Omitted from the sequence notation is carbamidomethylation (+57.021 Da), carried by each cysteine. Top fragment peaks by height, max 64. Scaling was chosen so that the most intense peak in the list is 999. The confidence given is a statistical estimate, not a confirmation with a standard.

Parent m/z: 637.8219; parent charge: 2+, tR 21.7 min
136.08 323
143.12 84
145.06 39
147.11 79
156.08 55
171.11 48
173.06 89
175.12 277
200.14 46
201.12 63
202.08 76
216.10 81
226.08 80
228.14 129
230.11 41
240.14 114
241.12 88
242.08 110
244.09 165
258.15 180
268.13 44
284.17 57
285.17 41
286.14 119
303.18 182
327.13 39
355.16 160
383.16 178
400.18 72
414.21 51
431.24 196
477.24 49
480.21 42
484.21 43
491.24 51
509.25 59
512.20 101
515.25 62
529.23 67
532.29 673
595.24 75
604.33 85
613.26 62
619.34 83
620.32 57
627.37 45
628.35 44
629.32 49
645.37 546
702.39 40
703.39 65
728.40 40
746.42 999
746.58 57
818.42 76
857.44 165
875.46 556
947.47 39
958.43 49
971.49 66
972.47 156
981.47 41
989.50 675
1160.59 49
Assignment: N[+0.9840]GLNETLTQQR (95%)
Calculated monoisotopic mass: 1273.6262 Da | Intensity explained: 71% | Bond coverage: 9 of 10 | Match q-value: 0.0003 | Measured neutral mass: 1273.629 Da
Assignments: 143.12 int(GL-CO) | 145.06 a2 | 171.11 int(GL) | 173.06 b2 | 175.12 y1 | 200.14 int(LN-CO) | 216.10 int(NE-CO) | 226.08 int(NE-H2O) | 228.14 int(LN) | 230.11 int(TQ) | 244.09 int(NE) | 258.15 a3 | 268.13 b3-H2O | 285.17 y2-H2O | 286.14 b3 | 303.18 y2 | 383.16 b4-NH3 | 400.18 b4 | 414.21 y3-NH3 | 431.24 y3 | 512.20 b5-NH3 | 515.25 y4-NH3 | 529.23 b5 | 532.29 y4 | 645.37 y5 | 728.40 y6-H2O | 746.42 y6 | 875.46 y7 | 971.49 y8-H2O | 972.47 b9 | 989.50 y8

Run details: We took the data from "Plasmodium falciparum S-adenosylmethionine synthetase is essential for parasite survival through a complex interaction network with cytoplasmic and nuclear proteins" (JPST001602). Digestion of the proteins employed trypsin. Acquired with HCD fragmentation.